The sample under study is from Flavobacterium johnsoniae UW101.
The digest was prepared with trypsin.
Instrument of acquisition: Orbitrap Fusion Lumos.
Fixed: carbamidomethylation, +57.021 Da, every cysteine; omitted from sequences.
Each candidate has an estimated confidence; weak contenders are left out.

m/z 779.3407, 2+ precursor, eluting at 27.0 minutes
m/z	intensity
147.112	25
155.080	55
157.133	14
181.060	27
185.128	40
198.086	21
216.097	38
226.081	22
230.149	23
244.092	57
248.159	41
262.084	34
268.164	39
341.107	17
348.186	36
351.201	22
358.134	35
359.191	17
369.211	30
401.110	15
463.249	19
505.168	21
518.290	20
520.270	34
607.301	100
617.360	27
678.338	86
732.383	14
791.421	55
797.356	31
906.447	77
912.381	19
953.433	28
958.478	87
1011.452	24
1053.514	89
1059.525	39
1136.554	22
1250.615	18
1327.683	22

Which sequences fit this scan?
NENM[Oxidation]FDLASGSQTK, firm, 99%

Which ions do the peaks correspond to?
* 607.301 = y6+
* 1053.514 = y10+
* 678.338 = y7+
* 906.447 = y9+
* 244.092 = b2+
* 791.421 = y8+
* 248.159 = y2+
* 185.128 = int LA
* 216.097 = a2+
* 358.134 = b3+
* 520.270 = y5+
* 262.084 = int NM[Oxidation]
* 147.112 = y1+
* 230.149 = y2-H2O+
* 1136.554 = y11-CH4SO+
* 226.081 = b2-H2O+
* 505.168 = b4+
* 463.249 = y4+
* 359.191 = y3-NH3+
* 341.107 = b3-NH3+
* 157.133 = int LA-CO

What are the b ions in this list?
b2, b3 and b4.

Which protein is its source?
Peptidoglycan-binding LysM (Fjoh_0246, A5FND2), residues 180 to 193.